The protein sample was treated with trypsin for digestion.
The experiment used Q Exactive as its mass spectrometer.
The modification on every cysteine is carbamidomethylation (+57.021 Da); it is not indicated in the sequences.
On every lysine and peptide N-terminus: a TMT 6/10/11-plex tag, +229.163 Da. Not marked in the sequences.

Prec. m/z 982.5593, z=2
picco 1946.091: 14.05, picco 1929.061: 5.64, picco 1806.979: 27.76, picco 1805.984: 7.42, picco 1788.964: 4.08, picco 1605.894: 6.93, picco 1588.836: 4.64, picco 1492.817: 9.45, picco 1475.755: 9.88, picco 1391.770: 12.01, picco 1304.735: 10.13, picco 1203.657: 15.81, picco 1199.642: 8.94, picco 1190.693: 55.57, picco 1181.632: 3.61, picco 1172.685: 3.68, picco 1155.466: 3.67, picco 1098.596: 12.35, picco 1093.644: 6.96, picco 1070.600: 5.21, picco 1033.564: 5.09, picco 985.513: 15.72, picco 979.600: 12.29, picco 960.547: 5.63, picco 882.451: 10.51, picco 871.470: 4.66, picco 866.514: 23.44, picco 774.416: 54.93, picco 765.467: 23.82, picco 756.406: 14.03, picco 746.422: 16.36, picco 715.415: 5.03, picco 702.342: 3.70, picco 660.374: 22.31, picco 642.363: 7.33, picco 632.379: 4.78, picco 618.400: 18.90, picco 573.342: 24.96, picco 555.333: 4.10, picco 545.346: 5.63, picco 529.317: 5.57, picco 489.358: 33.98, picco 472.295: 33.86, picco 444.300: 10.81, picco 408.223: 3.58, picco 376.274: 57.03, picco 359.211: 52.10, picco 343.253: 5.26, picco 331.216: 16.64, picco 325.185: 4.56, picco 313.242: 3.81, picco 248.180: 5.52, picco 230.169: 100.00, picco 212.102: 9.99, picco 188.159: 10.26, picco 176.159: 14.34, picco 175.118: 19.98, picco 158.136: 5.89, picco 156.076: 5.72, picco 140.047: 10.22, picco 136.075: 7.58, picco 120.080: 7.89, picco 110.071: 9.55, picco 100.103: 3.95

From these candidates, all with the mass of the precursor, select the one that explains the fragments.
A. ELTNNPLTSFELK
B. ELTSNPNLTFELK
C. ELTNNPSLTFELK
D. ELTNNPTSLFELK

Choice B (ELTSNPNLTFELK).

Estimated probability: 0.99
Fragment matches:
376.27: y1
489.36: y2
618.40: y3
765.47: y4
866.51: y5
979.60: y6
1093.64: y7
1190.69: y8
1304.74: y9
1391.77: y10
1492.82: y11
1605.89: y12
359.21: b1
472.30: b2
573.34: b3
660.37: b4
774.42: b5
871.47: b6
985.51: b7
1098.60: b8
1199.64: b9
1475.76: b11
1588.84: b12
1172.69: y8-H2O
555.33: b3-H2O
642.36: b4-H2O
756.41: b5-H2O
1181.63: b9-H2O
331.22: a1
444.30: a2
545.35: a3
632.38: a4
746.42: a5
1070.60: a8
212.10: int. NP
325.19: int. PNL
702.34: int. PNLTFE
120.08: immonium F
230.17: whole tag